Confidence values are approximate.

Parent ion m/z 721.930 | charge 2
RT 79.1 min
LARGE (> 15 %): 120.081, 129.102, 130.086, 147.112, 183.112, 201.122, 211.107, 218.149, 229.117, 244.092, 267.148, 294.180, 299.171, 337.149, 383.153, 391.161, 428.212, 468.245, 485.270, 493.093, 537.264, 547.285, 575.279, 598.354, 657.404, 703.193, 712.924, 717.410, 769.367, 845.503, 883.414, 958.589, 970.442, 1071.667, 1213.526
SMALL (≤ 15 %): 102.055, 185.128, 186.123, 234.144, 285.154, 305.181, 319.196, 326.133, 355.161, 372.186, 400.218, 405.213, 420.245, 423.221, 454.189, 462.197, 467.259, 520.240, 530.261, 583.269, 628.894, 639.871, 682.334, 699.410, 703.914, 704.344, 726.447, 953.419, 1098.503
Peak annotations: 147.112 = y1 +K, 218.149 = y2 +A, 319.196 = y3 +T, 420.245 = y4 +T, 717.410 = y7 +PSI, 845.503 = y8 +K, 958.589 = y9 +L, 1071.667 = y10 +L, 628.894 = y12++ +GK, 244.092 = b2 +[+57.0215]-EG, 372.186 = b3 +K, 485.270 = b4 +L, 598.354 = b5 +L, 726.447 = b6 +K, 129.102 = y1-H2O, 130.086 = y1-NH3, 201.122 = y2-NH3, 355.161 = b3-NH3, 467.259 = b4-H2O, 468.245 = b4-NH3, 639.871 = b12-H2O++, 712.924 = prec-H2O++, 102.055 = immonium E
ID: [+57.0215]-EGKLLKPSITTAK (0.65); or EGK[+57.0215]LLKPSITTAK (0.10)

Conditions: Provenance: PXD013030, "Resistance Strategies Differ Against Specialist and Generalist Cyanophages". Experimental condition: organism: Synechococcus; treatment: cyanophage infection. Protein digestion was performed with trypsin. The fragmentation method was HCD, and the measurements were made on Q Exactive.